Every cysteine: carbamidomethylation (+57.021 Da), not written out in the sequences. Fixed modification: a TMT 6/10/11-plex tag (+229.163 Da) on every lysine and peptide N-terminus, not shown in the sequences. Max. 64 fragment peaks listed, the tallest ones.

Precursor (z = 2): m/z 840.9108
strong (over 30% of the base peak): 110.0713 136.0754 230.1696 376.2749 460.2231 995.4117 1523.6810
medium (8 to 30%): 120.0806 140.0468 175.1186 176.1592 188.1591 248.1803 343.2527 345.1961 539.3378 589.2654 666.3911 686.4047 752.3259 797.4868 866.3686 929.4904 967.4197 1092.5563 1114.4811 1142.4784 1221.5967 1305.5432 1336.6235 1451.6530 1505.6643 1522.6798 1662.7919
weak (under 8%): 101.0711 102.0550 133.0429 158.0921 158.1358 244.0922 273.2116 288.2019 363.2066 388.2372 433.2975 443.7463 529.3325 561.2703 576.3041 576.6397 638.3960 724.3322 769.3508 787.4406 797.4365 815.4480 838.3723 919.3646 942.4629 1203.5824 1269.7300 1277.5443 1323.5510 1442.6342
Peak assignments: {"y_1 +K": 376.2749, "y_2 +Y": 539.3378, "y_3 +F": 686.4047, "y_4 +E": 815.4480, "y_5 +N": 929.4904, "y_6 +Y": 1092.5563, "y_7 +E": 1221.5967, "y_8 +D": 1336.6235, "b_1 +D": 345.1961, "b_2 +D": 460.2231, "b_3 +E": 589.2654, "b_4 +Y": 752.3259, "b_5 +N": 866.3686, "b_6 +E": 995.4117, "b_7 +F": 1142.4784, "b_8 +Y": 1305.5432, "y_4-H2O": 797.4365, "y_7-H2O": 1203.5824, "a_3": 561.2703, "a_4": 724.3322, "a_5": 838.3723, "a_6": 967.4197, "a_7": 1114.4811, "a_8": 1277.5443, "internal NE": 244.0922, "immonium E": 102.0550, "immonium F": 120.0806, "immonium Y": 136.0754, "whole tag": 230.1696}
Putative peptide: DDEYNEFYK, probability 99%
Modifications: only the fixed ones
Precursor error: -0.8 ppm
Intensity explained: 61%
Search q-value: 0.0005
Protein match: Histidine kinase/HSP90-like ATPase domain-containing protein (NEMVEDRAFT_v1g181671, A7RT97)
Location: 369-377
Organism: Nematostella vectensis

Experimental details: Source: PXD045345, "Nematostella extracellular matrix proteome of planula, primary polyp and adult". Organism: Nematostella vectensis. Proteins were cut into peptides with trypsin. The measurements were made on Q Exactive.